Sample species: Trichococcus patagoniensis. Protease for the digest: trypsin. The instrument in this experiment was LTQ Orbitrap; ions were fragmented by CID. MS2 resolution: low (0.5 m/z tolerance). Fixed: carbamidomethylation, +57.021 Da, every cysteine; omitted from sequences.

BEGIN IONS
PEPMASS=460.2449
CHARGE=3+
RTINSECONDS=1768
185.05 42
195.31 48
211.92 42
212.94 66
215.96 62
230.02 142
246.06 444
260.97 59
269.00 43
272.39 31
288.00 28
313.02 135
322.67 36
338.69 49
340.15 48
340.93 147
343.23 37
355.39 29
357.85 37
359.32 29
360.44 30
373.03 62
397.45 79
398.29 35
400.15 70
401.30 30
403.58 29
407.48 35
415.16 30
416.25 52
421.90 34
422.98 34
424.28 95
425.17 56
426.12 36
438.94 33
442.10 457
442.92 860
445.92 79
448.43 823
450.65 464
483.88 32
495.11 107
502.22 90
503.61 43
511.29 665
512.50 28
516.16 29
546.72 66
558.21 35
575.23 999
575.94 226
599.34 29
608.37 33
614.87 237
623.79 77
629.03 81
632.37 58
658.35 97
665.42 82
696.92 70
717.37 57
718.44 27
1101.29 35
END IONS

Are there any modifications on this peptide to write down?
No, there is none to report.

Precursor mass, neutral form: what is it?
1377.713 Da, calculated as (m/z − 1.00728) × 3.

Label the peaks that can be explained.
y(4) = 502.22 | y(5) +Y = 665.42 | y(6)++ +K = 397.45 | y(8)++ +LD = 511.29 | y(10)++ +GA = 575.23 | y(11)++ +N = 632.37 | b(2) +DN = 230.02 | b(3)-H2O = 269.00 | b(4)-H2O = 340.15 | b(4)-NH3 = 340.93 | b(9)-H2O++ or b(9)-NH3++ = 495.11

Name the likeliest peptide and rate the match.
DNGALDKYEIIK (99%)

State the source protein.
DNA-directed RNA polymerase subunit beta (rpoB, A0A2T5IJE2), residues 699 to 710.